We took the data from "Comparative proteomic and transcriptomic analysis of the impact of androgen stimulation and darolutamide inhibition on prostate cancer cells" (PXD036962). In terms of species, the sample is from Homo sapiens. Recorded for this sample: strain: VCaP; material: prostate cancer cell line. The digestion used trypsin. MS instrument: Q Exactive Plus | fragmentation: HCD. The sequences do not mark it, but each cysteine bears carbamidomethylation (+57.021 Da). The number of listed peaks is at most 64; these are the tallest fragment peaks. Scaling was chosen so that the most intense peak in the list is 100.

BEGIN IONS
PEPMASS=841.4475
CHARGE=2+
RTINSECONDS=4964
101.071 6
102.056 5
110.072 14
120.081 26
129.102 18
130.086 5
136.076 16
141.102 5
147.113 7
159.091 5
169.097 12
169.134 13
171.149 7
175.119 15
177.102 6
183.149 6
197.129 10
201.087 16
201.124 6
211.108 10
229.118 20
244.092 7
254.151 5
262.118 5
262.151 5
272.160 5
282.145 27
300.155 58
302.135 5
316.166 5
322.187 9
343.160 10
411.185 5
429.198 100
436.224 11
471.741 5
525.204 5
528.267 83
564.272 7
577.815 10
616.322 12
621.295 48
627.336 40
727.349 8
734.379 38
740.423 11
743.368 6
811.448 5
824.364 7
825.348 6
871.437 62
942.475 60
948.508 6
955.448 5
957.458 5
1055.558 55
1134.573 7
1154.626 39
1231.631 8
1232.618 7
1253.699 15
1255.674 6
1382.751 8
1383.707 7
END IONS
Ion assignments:
175.119,y1 +R
262.151,y2 +S
564.272,y6
621.295,y7 +G
734.379,y8 +L
871.437,y9 +H
436.224,y9^2+
942.475,y10 +A
471.741,y10^2+
1055.558,y11 +L
1154.626,y12 +V
577.815,y12^2+
1253.699,y13 +V
1382.751,y14 +E
229.118,b2 +[+27.9949]-VT
300.155,b3 +A
429.198,b4 +E
528.267,b5 +V
627.336,b6 +V
740.423,b7 +L
811.448,b8 +A
948.508,b9 +H
211.108,b2-H2O
282.145,b3-H2O
411.185,b4-H2O
201.124,a2
272.160,a3
201.087,int. AE
302.135,int. TAE
322.187,int. LAH
102.056,Imm-E
110.072,Imm-H
Candidate sequences:
* [+27.9949]-VTAEVVLAHLGGGSTSR [very likely, 90%]
Elemental formula: C71H120N22O25; Calculated monoisotopic mass: 1680.8795 Da; Bond coverage: 12 of 16; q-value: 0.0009